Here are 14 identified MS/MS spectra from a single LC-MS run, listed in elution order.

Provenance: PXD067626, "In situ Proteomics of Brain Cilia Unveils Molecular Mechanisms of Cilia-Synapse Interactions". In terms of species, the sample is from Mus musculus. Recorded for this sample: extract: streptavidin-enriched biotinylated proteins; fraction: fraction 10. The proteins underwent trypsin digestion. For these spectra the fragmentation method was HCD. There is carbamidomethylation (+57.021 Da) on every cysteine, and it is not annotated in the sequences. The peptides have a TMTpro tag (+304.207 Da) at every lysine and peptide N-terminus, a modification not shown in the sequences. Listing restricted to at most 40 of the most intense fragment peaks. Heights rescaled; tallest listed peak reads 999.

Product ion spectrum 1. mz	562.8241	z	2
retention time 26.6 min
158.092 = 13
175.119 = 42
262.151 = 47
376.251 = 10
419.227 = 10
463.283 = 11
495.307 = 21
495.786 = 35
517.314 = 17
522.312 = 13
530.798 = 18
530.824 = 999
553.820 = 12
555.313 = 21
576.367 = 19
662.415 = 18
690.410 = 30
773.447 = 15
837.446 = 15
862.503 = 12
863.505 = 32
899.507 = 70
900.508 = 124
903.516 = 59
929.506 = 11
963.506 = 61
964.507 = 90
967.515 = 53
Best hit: ASINM(ox)LR
Confidence in the match: fairly high, 90%
Peak annotations: 158.092 [y(1)-NH3]; 175.119 [y(1)]; 376.251 [b(1)]; 463.283 [b(2)]; 530.824 [precursor-CH4SO 2+]; 553.820 [precursor-H2O 2+]; 576.367 [b(3)]; 662.415 [a(4)]; 690.410 [b(4)]; 773.447 [b(5)-CH4SO]; 837.446 [b(5)]

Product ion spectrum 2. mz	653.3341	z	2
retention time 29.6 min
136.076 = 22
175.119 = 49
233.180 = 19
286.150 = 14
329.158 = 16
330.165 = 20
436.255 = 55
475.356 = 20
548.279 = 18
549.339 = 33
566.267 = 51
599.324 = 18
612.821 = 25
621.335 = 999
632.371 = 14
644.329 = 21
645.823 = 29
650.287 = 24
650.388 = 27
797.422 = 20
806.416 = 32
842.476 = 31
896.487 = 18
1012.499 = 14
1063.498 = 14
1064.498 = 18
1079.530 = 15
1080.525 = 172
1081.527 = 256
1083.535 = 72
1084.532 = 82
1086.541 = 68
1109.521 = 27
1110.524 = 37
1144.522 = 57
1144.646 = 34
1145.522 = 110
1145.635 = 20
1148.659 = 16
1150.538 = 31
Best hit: MITM(ox)YGNR
Confidence in the match: fairly high, 90%
Peak annotations: 136.076 [Y immonium]; 175.119 [y(1)]; 329.158 [y(3)-NH3]; 436.255 [b(1)]; 549.339 [b(2)]; 621.335 [precursor-CH4SO 2+]; 632.371 [b(3)-H2O]; 644.329 [precursor-H2O 2+]; 650.388 [b(3)]; 797.422 [b(4)]; 806.416 [y(7)-CH4SO]; 896.487 [b(5)-CH4SO]

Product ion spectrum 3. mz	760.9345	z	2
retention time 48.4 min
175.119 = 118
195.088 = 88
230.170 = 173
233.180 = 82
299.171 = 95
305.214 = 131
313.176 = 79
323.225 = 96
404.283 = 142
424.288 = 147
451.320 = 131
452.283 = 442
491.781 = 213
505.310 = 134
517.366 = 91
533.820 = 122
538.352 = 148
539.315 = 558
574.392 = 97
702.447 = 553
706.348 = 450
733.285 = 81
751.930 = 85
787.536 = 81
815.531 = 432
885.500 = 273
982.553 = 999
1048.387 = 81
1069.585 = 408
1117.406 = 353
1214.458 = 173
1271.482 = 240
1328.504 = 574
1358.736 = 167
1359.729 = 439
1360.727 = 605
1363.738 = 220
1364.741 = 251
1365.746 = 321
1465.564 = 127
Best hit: FSPPSYSK
Confidence in the match: high, 99%
Peak annotations: 305.214 [whole tag]; 424.288 [a(1)]; 451.320 [y(1)]; 452.283 [b(1)]; 491.781 [y(6) 2+]; 538.352 [y(2)]; 539.315 [b(2)]; 751.930 [precursor-H2O 2+]; 885.500 [y(5)]; 982.553 [y(6)]; 1069.585 [y(7)]

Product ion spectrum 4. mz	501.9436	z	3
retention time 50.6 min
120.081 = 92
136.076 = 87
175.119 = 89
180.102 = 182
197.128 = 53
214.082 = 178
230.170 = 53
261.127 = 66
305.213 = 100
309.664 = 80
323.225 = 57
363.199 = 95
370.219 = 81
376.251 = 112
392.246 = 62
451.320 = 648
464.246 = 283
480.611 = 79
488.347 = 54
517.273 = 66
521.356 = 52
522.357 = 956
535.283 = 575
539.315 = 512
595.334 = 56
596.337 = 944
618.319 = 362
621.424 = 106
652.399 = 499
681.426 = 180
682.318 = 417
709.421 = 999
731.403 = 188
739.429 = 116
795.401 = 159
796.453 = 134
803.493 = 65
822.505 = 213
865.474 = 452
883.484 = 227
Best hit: AYGILM(ox)ATTSR
Confidence in the match: high, 99%
Peak annotations: 136.076 [Y immonium]; 175.119 [y(1)]; 261.127 [LM(ox) internal]; 305.213 [whole tag]; 363.199 [y(3)]; 376.251 [b(1)]; 464.246 [y(4)]; 480.611 [precursor-CH4SO 3+]; 517.273 [y(5)-H2O]; 535.283 [y(5)]; 539.315 [b(2)]; 596.337 [b(3)]; 618.319 [y(6)-CH4SO]; 681.426 [a(4)]; 682.318 [y(6)]; 709.421 [b(4)]; 731.403 [y(7)-CH4SO]; 795.401 [y(7)]; 822.505 [b(5)]

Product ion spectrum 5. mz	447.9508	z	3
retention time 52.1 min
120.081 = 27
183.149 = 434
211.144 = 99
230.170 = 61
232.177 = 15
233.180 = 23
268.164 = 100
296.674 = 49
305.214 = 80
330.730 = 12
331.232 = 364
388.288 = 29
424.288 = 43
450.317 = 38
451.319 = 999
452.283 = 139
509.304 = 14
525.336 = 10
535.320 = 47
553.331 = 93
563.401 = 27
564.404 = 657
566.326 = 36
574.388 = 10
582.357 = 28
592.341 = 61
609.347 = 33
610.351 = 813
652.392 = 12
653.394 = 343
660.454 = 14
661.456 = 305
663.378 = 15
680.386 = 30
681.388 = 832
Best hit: FTGAPLK
Confidence in the match: high, 99%
Peak annotations: 120.081 [F immonium]; 183.149 [PL-CO internal]; 211.144 [PL internal]; 305.214 [whole tag]; 331.232 [y(3) 2+]; 424.288 [a(1)]; 451.319 [y(1)]; 452.283 [b(1)]; 525.336 [a(2)]; 535.320 [b(2)-H2O]; 553.331 [b(2)]; 564.404 [y(2)]; 582.357 [a(3)]; 592.341 [b(3)-H2O]; 610.351 [b(3)]; 653.394 [a(4)]; 661.456 [y(3)]; 663.378 [b(4)-H2O]; 681.388 [b(4)]

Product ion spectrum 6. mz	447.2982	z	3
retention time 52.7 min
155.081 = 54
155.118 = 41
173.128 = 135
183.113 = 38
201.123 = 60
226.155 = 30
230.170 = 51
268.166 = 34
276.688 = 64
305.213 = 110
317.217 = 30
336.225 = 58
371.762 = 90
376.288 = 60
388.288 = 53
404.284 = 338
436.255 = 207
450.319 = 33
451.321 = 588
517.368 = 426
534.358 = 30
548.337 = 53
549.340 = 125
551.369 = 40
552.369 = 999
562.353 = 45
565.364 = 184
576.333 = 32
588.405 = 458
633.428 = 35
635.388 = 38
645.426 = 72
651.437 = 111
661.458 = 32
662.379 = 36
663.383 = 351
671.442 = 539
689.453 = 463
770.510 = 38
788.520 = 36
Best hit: VLATVTK
Confidence in the match: high, 99%
Peak annotations: 173.128 [TV-CO internal]; 183.113 [TV-H2O internal]; 201.123 [TV internal]; 276.688 [y(2) 2+]; 305.213 [whole tag]; 317.217 [y(3)-H2O 2+]; 376.288 [a(1)]; 404.284 [b(1)]; 451.321 [y(1)]; 517.368 [b(2)]; 534.358 [y(2)-H2O]; 552.369 [y(2)]; 588.405 [b(3)]; 633.428 [y(3)-H2O]; 651.437 [y(3)]; 661.458 [a(4)]; 671.442 [b(4)-H2O]; 689.453 [b(4)]; 770.510 [b(5)-H2O]; 788.520 [b(5)]

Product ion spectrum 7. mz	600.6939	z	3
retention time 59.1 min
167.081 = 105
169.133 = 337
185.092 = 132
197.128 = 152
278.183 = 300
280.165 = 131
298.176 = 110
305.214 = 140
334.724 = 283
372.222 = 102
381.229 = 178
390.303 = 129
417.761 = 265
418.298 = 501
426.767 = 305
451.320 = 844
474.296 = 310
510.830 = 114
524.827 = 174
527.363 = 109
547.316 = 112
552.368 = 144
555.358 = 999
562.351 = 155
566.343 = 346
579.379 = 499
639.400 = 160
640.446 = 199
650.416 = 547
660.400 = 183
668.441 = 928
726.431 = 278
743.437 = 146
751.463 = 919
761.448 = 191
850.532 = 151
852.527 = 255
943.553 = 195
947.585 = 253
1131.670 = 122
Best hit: QNLTLSLSSTK
Confidence in the match: high, 99%
Peak annotations: 305.214 [whole tag]; 451.320 [y(1)]; 547.316 [b(2)]; 552.368 [y(2)]; 639.400 [y(3)]; 660.400 [b(3)]; 726.431 [y(4)]; 743.437 [b(4)-H2O]; 761.448 [b(4)]; 943.553 [b(6)-H2O]

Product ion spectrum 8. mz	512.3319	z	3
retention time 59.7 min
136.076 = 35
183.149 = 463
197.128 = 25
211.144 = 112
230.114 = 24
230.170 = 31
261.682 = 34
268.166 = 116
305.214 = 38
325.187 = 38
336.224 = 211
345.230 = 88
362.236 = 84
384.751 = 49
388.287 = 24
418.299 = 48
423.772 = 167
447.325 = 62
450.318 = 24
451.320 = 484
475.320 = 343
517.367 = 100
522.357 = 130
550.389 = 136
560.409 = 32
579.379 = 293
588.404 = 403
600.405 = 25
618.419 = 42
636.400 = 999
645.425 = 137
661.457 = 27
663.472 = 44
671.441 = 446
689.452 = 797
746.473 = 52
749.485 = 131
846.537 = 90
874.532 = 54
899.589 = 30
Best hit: GIITPIGGAK
Confidence in the match: high, 99%
Peak annotations: 183.149 [PI-CO internal]; 211.144 [PI internal]; 261.682 [y(2) 2+]; 268.166 [PIG internal]; 305.214 [whole tag]; 325.187 [PIGG internal]; 362.236 [b(1)]; 423.772 [y(6) 2+]; 447.325 [a(2)]; 451.320 [y(1)]; 475.320 [b(2)]; 522.357 [y(2)]; 560.409 [a(3)]; 579.379 [y(3)]; 588.404 [b(3)]; 636.400 [y(4)]; 661.457 [a(4)]; 671.441 [b(4)-H2O]; 689.452 [b(4)]; 749.485 [y(5)]; 846.537 [y(6)]; 899.589 [b(6)]

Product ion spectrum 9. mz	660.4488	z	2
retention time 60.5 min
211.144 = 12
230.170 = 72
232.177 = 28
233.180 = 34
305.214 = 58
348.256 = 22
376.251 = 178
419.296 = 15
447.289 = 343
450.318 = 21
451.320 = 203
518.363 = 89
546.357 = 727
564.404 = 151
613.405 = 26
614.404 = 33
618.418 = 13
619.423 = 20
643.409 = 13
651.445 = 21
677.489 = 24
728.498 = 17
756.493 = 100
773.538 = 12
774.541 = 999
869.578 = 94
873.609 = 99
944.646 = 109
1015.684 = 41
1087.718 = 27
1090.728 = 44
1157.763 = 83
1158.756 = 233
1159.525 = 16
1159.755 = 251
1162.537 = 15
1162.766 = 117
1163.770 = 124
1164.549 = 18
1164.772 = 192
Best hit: AAVPILK
Confidence in the match: high, 98%
Peak annotations: 211.144 [PI internal]; 305.214 [whole tag]; 348.256 [a(1)]; 376.251 [b(1)]; 419.296 [a(2)]; 447.289 [b(2)]; 451.320 [y(1)]; 518.363 [a(3)]; 546.357 [b(3)]; 564.404 [y(2)]; 643.409 [b(4)]; 651.445 [precursor-H2O 2+]; 677.489 [y(3)]; 728.498 [a(5)]; 756.493 [b(5)]; 774.541 [y(4)]; 869.578 [b(6)]; 873.609 [y(5)]; 944.646 [y(6)]

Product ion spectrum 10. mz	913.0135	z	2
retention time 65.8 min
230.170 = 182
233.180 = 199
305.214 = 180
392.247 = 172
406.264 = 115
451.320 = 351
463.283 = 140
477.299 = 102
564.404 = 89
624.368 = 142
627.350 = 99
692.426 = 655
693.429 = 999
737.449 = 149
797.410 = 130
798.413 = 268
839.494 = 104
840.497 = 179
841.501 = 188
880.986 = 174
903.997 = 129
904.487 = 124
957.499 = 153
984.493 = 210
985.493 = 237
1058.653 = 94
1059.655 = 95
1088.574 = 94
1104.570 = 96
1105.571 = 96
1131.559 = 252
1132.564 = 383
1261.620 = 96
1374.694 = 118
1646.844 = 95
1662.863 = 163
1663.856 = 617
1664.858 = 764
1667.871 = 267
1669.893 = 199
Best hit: TAFINSCYIK
Confidence in the match: high, 99%
Peak annotations: 305.214 [whole tag]; 406.264 [b(1)]; 451.320 [y(1)]; 477.299 [b(2)]; 564.404 [y(2)]; 624.368 [b(3)]; 737.449 [b(4)]; 957.499 [y(5)-NH3]; 1088.574 [y(6)]; 1261.620 [b(8)]; 1374.694 [b(9)]

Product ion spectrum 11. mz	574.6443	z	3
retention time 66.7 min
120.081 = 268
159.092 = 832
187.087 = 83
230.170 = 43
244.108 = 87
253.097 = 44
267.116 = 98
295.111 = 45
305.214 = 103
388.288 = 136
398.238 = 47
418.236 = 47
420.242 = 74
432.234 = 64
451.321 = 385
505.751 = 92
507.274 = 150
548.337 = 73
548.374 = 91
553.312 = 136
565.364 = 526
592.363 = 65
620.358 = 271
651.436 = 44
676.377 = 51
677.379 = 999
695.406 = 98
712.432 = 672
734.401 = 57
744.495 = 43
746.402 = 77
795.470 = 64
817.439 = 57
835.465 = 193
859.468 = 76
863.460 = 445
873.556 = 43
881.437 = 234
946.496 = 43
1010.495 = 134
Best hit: DSLGWM(ox)FNK
Confidence in the match: high, 99%
Peak annotations: 120.081 [F immonium]; 159.092 [W immonium]; 244.108 [GW internal]; 267.116 [M(ox)F-CO internal]; 295.111 [M(ox)F internal]; 305.214 [whole tag]; 420.242 [b(1)]; 451.321 [y(1)]; 507.274 [b(2)]; 548.337 [y(2)-NH3]; 553.312 [precursor-CH4SO 3+]; 565.364 [y(2)]; 592.363 [a(3)]; 620.358 [b(3)]; 677.379 [b(4)]; 695.406 [y(3)-NH3]; 712.432 [y(3)]; 795.470 [y(4)-CH4SO]; 835.465 [a(5)]; 859.468 [y(4)]; 863.460 [b(5)]; 946.496 [b(6)-CH4SO]; 1010.495 [b(6)]

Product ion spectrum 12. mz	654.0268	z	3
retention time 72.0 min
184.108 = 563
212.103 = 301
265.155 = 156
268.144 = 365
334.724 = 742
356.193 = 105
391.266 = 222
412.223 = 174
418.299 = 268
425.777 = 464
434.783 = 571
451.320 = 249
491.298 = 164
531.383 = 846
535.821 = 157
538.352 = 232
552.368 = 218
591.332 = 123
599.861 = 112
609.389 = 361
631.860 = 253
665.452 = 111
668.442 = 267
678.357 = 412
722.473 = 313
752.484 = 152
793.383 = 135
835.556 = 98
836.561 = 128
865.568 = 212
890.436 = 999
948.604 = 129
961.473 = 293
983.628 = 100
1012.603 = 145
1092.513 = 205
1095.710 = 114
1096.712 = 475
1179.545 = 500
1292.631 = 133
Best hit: LIHLSMAPDASFPTR
Confidence in the match: high, 99%
Peak annotations: 334.724 [b(3) 2+]; 356.193 [y(3)-NH3]; 391.266 [b(4) 2+]; 418.299 [b(1)]; 425.777 [b(5)-H2O 2+]; 434.783 [b(5) 2+]; 491.298 [b(6)-H2O 2+]; 531.383 [b(2)]; 535.821 [b(7) 2+]; 668.442 [b(3)]; 678.357 [y(6)]; 793.383 [y(7)]; 890.436 [y(8)]; 961.473 [y(9)]; 1092.513 [y(10)]; 1179.545 [y(11)]; 1292.631 [y(12)]

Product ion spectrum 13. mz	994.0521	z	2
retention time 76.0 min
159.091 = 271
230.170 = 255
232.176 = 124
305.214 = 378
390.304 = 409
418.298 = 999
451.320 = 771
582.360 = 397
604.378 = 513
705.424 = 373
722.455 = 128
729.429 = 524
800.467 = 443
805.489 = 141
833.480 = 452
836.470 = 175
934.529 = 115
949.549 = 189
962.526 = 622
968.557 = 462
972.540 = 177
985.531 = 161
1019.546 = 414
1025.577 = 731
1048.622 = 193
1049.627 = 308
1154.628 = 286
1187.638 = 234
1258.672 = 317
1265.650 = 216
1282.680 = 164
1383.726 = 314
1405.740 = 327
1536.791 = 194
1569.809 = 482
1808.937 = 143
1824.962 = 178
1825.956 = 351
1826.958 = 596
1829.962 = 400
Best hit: LWTQEGPAAFMK
Confidence in the match: high, 99%
Peak annotations: 159.091 [W immonium]; 305.214 [whole tag]; 390.304 [a(1)]; 418.298 [b(1)]; 451.320 [y(1)]; 582.360 [y(2)]; 604.378 [b(2)]; 705.424 [b(3)]; 729.429 [y(3)]; 800.467 [y(4)]; 805.489 [a(4)]; 833.480 [b(4)]; 934.529 [a(5)]; 962.526 [b(5)]; 968.557 [y(6)]; 985.531 [precursor-NH3 2+]; 1019.546 [b(6)]; 1025.577 [y(7)]; 1154.628 [y(8)]; 1187.638 [b(8)]; 1258.672 [b(9)]; 1265.650 [y(9)-NH3]; 1282.680 [y(9)]; 1383.726 [y(10)]; 1405.740 [b(10)]; 1536.791 [b(11)]; 1569.809 [y(11)]

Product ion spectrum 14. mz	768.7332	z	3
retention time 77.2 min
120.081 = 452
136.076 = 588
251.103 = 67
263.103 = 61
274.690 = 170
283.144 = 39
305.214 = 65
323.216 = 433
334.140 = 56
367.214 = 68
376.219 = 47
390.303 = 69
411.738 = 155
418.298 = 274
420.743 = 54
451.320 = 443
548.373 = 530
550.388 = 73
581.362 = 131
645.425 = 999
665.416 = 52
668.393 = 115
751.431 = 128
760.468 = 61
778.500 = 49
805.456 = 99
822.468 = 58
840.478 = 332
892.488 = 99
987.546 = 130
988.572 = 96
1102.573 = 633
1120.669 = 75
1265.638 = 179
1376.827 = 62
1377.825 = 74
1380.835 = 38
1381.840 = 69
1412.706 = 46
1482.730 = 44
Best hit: IYSTAFDYFSCPPK
Confidence in the match: high, 99%
Peak annotations: 120.081 [F immonium]; 136.076 [Y immonium]; 251.103 [YS internal]; 263.103 [FD internal]; 274.690 [y(2) 2+]; 305.214 [whole tag]; 323.216 [y(3) 2+]; 334.140 [AFD internal]; 390.303 [a(1)]; 418.298 [b(1)]; 451.320 [y(1)]; 548.373 [y(2)]; 581.362 [b(2)]; 645.425 [y(3)]; 668.393 [b(3)]; 751.431 [b(4)-H2O]; 805.456 [y(4)]; 822.468 [b(5)-H2O]; 840.478 [b(5)]; 892.488 [y(5)]; 987.546 [b(6)]; 1102.573 [b(7)]; 1265.638 [b(8)]; 1412.706 [b(9)]